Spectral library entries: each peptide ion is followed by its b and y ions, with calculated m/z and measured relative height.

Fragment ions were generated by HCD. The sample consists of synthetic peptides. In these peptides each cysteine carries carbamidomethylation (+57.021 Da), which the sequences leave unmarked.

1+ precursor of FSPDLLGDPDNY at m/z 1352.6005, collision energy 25
235.108	1	b2
296.124	6	y2
411.151	2	y3
447.187	5	b4
508.204	93	y4
560.271	26	b5
623.231	19	y5
673.356	53	b6
680.252	29	y6
730.377	12	b7
793.336	27	y7
845.404	100	b8
906.420	14	y8
942.457	1	b9
1021.447	2	y9
1057.484	9	b10
1118.500	92	y10
1171.527	16	b11
1205.532	3	y11

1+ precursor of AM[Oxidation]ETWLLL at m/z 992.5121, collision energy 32
219.080	64	b2
245.186	15	y2
348.122	94	b3
449.170	64	b4
635.249	50	b5
748.333	100	b6
861.417	24	b7

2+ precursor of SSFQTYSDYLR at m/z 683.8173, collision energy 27
175.071	9	b2
175.119	10	y1
288.203	6	y2
322.140	7	b3
408.698	2	y6++
450.198	10	b4
451.266	16	y3
523.251	7	y8++
551.246	9	b5
566.293	13	y4
596.785	8	y9++
653.325	50	y5
714.309	1	b6
816.389	64	y6
917.436	100	y7
1045.495	31	y8
1192.563	6	y9

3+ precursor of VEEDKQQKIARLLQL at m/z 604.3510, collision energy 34
132.102	26	y1
229.118	100	b2
260.160	17	y2
358.161	6	b3
373.245	4	y3
473.188	8	b4
477.827	4	y8++
549.793	6	b9++
601.283	4	b5
642.430	21	y5
663.362	8	b11++
669.933	47	y11++
713.467	100	y6
719.904	11	b12++
727.446	40	y12++
729.341	9	b6
776.446	17	b13++
791.967	81	y13++
826.551	94	y7
840.476	11	b14++
856.489	75	y14++
954.646	40	y8
985.495	2	b8
1082.704	38	y9
1210.763	23	y10
1453.885	2	y12

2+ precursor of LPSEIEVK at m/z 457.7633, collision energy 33
147.113	13	y1
211.144	12	b2
246.181	30	y2
375.224	9	y3
401.221	100	y7++
427.219	11	b4
488.308	10	y4
617.350	13	y5
669.345	2	b6
704.383	72	y6
801.435	40	y7

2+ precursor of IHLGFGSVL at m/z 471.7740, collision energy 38
132.102	72	y1
231.170	9	y2
251.150	100	b2
364.234	51	b3
421.256	16	b4
568.324	13	b5
625.346	17	b6
712.378	20	b7
811.446	2	b8

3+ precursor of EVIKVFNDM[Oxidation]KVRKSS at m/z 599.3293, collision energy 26
229.118	67	b2
426.242	100	y7++
614.311	67	y10++
663.845	100	y11++
727.893	100	y12++
784.435	100	y13++

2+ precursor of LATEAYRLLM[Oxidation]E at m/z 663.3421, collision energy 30
148.060	11	y1
185.128	72	b2
286.176	22	b3
295.096	84	y2
408.180	17	y3
415.219	7	b4
571.282	7	y9++
677.365	34	y5
805.420	20	b7
840.428	67	y6
911.466	100	y7
918.504	19	b8
1031.588	56	b9
1040.508	56	y8
1141.556	70	y9
1212.593	22	y10